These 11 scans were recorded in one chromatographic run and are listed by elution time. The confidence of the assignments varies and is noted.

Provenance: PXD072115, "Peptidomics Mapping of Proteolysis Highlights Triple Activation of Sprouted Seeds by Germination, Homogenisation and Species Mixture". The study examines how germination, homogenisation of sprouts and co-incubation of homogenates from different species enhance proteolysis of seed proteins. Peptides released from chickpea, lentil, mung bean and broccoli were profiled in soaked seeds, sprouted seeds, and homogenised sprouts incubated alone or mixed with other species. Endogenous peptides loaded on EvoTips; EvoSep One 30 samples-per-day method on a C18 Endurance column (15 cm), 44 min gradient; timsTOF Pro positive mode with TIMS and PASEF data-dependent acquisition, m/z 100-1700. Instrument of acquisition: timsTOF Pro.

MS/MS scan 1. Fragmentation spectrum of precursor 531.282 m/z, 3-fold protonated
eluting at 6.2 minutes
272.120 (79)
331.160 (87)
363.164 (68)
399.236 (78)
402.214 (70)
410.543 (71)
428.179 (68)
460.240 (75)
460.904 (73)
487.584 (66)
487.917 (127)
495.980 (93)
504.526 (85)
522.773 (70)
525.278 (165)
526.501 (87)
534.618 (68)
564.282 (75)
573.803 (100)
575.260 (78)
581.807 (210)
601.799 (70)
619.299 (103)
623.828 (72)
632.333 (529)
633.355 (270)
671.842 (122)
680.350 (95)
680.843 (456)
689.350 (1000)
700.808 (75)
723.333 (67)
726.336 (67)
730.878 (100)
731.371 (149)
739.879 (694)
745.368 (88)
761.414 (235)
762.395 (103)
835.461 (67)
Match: LTNTTQTAQGKEATK (prob. 90%)
Ion assignments: y13 2+ (689.350), y14 2+ (739.879), y12 2+ (632.333), y13-NH3 2+ (680.843), y6 (633.355), y7 (761.414), y11 2+ (581.807), p-H2O 3+ (525.278), y14-NH3 2+ (731.371), y14-H2O 2+ (730.878), y13-H2O 2+ (680.350), internal TTQ (331.160), b11-NH3 2+ (564.282), y10-NH3 2+ (522.773)

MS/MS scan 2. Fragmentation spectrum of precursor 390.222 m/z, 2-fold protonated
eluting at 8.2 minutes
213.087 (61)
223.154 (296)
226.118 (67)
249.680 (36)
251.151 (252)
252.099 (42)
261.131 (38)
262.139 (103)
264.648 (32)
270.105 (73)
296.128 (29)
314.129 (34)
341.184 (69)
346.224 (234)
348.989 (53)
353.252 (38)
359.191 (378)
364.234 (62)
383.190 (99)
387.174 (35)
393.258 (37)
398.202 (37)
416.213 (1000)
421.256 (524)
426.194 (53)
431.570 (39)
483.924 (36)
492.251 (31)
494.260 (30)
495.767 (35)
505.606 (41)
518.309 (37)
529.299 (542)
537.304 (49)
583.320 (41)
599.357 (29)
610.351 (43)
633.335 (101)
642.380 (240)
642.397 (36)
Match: HIIGPDK (prob. 99%)
Ion assignments: y4 (416.213), y5 (529.299), b4 (421.256), y3 (359.191), a2 (223.154), b2 (251.151), y6 (642.380), b3-H2O (346.224), y2 (262.139), b6 (633.335), internal IGPD (383.190), y3-H2O (341.184), b3 (364.234), internal PD (213.087), y4-H2O (398.202), a4 (393.258), b5 (518.309)

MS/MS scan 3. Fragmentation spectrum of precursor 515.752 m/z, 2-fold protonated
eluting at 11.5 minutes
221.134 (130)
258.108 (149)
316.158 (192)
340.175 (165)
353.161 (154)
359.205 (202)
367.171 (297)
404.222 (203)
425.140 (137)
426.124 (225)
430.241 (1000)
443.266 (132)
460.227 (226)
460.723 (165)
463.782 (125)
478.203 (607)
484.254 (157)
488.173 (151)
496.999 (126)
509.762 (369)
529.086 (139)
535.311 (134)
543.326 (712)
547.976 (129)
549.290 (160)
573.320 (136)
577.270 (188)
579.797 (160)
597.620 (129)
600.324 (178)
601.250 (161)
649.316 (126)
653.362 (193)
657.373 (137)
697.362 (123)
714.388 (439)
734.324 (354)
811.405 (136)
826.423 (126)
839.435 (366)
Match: DSNGNLPSRA (prob. 90%)
Ion assignments: y4 (430.241), y5 (543.326), y7 (714.388), y3-NH3 (316.158), b6 (601.250), b5 (488.173), y6 (657.373), y8-NH3 (811.405), y7-NH3 (697.362)

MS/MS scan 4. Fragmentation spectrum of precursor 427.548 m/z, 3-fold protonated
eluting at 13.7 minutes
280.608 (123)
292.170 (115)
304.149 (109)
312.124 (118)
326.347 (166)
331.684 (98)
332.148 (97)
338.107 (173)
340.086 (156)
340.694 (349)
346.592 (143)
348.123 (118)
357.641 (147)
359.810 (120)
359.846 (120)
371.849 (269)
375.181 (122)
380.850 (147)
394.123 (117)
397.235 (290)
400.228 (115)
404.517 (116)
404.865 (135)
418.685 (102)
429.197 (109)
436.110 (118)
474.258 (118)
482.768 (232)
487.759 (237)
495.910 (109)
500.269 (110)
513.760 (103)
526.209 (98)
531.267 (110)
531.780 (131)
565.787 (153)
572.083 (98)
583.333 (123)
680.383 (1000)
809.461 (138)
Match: DSNGNLPSRALH (prob. 90%)
Ion assignments: y6 (680.383), y6 2+ (340.694), y7 2+ (397.235), y9 2+ (482.768), y5 (583.333), y9-NH3 2+ (474.258), y5 2+ (292.170), y6-H2O 2+ (331.684)

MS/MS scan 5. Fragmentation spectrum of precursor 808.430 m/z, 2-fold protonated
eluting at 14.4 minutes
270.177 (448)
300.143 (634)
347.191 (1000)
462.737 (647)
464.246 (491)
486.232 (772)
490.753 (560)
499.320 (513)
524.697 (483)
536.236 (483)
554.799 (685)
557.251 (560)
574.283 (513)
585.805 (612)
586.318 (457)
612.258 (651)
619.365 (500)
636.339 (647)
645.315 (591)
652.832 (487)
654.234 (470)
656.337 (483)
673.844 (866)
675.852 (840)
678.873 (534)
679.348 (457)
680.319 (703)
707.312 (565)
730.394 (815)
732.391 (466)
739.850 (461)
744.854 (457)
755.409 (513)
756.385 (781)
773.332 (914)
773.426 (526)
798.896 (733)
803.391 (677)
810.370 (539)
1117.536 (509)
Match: no peptide assigned

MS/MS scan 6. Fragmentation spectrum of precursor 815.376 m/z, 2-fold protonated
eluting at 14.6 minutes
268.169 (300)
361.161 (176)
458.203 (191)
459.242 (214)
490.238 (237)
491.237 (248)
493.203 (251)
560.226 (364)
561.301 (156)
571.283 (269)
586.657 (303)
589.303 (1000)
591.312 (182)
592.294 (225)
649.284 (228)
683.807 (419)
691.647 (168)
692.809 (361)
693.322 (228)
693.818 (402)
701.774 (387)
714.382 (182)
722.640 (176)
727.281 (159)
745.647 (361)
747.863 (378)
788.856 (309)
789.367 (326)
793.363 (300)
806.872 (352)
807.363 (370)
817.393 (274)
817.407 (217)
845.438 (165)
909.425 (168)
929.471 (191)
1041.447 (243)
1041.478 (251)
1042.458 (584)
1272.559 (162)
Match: no reliable match

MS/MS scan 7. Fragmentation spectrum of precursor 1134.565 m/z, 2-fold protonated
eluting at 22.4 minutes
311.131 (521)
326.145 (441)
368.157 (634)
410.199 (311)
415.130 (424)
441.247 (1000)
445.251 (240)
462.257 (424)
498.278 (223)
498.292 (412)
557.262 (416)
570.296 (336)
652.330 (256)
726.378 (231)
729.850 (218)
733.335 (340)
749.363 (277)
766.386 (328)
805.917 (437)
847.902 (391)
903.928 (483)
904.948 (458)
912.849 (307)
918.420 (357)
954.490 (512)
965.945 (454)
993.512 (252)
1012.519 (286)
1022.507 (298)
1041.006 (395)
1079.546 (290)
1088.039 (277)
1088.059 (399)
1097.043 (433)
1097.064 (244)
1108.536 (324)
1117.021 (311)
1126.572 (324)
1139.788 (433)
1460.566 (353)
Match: IQAQGPGNQVDQGRGSNVVSSIG (prob. 90%)
Ion assignments: b4 (441.247), internal GPGN (326.145), y5 (462.257), b8 (766.386), b11 (1108.536), b8-NH3 (749.363), b22-H2O 2+ (1088.039), b10 (993.512), b22 2+ (1097.064)

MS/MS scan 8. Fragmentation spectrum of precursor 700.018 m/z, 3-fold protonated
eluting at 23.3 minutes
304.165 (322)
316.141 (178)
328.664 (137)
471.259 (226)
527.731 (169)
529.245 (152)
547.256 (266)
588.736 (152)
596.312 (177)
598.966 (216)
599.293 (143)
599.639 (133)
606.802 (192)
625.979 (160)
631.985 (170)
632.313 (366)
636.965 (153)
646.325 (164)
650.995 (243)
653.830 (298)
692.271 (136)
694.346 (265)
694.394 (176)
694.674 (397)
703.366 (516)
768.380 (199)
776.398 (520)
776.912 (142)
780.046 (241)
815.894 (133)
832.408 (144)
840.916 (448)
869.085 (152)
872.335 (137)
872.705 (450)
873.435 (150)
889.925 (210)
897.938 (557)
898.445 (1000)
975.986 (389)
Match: FGVNEFVNPKDHDKPVQQ (prob. 90%)
Ion assignments: y15 2+ 13C (898.445), y15 2+ (897.938), y13 2+ (776.398), y14 2+ (840.916), y17 2+ (975.986), b3 (304.165), b5 (547.256), p-NH3 3+ (694.346), y17 3+ (650.995), y4 (471.259), y15 3+ (598.966), y10 2+ (596.312), y16 3+ (631.985), b5-H2O (529.245), y14-NH3 2+ (832.408)

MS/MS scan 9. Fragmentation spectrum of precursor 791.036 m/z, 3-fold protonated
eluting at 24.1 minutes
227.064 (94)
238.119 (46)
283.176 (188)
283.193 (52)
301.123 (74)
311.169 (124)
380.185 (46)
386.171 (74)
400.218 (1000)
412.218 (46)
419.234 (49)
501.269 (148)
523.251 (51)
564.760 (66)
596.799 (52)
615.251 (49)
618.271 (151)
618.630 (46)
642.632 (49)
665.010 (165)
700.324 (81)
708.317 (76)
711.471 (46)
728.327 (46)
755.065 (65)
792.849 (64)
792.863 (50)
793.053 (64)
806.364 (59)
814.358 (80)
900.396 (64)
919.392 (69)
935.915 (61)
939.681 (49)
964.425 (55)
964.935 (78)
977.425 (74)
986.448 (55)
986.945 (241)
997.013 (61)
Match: QDAAGVASAEMRNNPDATATPGGVA (prob. 90%)
Ion assignments: y5 (400.218), y6 (501.269), internal PGGV (311.169), b2-NH3 (227.064), b8 (700.324), b16 2+ (814.358), b14 2+ (708.317), b20-H2O 2+ (977.425), b4 (386.171), b10 (900.396), b19 2+ (935.915), b20 2+ (986.448)

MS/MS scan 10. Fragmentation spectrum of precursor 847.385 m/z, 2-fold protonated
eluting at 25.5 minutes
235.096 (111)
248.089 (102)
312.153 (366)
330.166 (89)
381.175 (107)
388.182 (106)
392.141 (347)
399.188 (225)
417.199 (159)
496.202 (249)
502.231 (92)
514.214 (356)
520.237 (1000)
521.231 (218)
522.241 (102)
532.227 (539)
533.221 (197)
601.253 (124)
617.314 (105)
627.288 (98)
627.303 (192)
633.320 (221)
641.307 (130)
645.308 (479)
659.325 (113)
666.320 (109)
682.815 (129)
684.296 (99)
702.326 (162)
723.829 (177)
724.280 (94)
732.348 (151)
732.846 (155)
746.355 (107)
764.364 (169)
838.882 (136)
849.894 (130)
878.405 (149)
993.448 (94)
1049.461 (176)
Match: ETVSDIGNNMIKSGDN (prob. 99%)
Ion assignments: y5 (520.237), b5 (532.227), b6 (645.308), b3-H2O (312.153), b5-H2O (514.214), y4 (392.141), b4-H2O (399.188), y6 (633.320), b6-H2O (627.303), y14-NH3 2+ (723.829), y10 (1049.461), y7 (764.364), b7 (702.326), b4 (417.199), y14 2+ 13C (732.846), y14 2+ (732.348), y8 (878.405), p-NH3 2+ (838.882), y13 2+ (682.815), y7-H2O (746.355), internal KSGD (388.182), a6 (617.314), y2 (248.089), y5-H2O (502.231), b3 (330.166)

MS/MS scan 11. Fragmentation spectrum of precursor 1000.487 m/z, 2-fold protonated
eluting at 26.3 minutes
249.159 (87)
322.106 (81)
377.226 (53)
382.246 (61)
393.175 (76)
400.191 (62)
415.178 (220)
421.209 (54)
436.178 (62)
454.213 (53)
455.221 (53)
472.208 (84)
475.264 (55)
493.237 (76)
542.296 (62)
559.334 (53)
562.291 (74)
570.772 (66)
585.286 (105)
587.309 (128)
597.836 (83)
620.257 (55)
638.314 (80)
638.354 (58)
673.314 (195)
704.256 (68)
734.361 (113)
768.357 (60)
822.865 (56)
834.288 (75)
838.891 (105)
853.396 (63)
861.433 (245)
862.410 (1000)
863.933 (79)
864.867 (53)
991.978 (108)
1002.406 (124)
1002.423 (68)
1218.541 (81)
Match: YIPTSEGIGENVSNYTQK (prob. 60%)
Ion assignments: y16 2+ (862.410), b8 (861.433), b6-H2O (673.314), p-NH3 2+ (991.978), internal PTSEGI (585.286), a2 (249.159), internal YTQ (393.175), b5 (562.291), y16-H2O 2+ (853.396), b4 (475.264)